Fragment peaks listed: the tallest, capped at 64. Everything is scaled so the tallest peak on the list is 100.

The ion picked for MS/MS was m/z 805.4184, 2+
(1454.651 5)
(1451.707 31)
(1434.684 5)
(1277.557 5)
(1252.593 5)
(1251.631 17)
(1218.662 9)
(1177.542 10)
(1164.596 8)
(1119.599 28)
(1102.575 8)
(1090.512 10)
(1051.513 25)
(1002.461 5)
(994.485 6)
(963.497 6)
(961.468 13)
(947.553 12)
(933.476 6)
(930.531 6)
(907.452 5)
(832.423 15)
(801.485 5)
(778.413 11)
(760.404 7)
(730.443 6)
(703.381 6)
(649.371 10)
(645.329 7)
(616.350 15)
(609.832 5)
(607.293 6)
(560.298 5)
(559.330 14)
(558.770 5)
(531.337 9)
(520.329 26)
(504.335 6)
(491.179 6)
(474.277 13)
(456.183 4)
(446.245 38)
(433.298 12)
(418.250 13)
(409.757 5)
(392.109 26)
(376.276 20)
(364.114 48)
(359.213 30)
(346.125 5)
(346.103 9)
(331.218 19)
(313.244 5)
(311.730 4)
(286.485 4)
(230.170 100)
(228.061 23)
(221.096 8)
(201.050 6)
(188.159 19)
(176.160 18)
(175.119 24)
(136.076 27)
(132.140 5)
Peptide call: (+229.16)-ESLGSEEESGK(+229.16)
Reliability: firm, 99%
Formula: C61[13C]8H114N14[15N]2O27 | Mass error: -1.6 ppm | Bonds covered: 10 of 10 | Neutral mass: 1608.822 Da | Stretches of unproven order: none
Peak annotations:
230.17 → cleaved tag
331.22 → a1
346.13 → internal SEE
359.21 → b1
376.28 → y1
418.25 → a2
433.30 → y2
446.25 → b2
520.33 → y3
531.34 → a3
559.33 → b3
616.35 → b4
649.37 → y4
703.38 → b5
760.40 → y5-H2O
778.41 → y5
832.42 → b6
907.45 → y6
933.48 → a7
961.47 → b7
994.49 → y7
1051.51 → y8
1090.51 → b8
1164.60 → y9
1177.54 → b9
1251.63 → y10

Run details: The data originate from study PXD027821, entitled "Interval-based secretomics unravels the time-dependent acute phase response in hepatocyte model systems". Organism(s): Homo sapiens. Enzyme used for proteolysis: trypsin. Mass spectrometer: Q Exactive.